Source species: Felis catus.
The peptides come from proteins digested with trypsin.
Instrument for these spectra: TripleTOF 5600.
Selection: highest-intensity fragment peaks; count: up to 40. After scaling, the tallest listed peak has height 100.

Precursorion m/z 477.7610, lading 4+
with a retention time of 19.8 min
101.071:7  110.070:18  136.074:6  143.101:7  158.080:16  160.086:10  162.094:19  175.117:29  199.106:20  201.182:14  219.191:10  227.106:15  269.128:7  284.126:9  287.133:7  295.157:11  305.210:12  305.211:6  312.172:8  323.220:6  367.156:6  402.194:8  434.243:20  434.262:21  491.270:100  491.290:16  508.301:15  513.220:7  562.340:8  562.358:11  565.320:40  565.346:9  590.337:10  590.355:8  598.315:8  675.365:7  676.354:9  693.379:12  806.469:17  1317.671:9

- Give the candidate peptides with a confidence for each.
  (+304.21)-EGVPEGTQLQGPVHR
Chance of being right: 99%
Not ruled out: -

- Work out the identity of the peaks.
  immonium Q: 101.071
immonium H: 110.070
y1: 175.117
internal PEG: 284.126
internal GTQ: 287.133
y2-NH3: 295.157
tag ion: 305.211
y2: 312.172
b1: 434.262
b2: 491.270
y4: 508.301
a3: 562.358
y5: 565.320
b3: 590.337
y6-NH3: 676.354
y6: 693.379
y7: 806.469

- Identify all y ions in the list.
  y1, y2, y4, y5, y6 and y7.

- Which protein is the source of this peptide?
  CSD domain-containing protein (YBX3, A0ABI7ZP35), residues 269 to 283.

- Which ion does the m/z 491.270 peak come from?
  Assignment for m/z 491.270: b2, i.e. the first 2 residues (EG), charge 1+.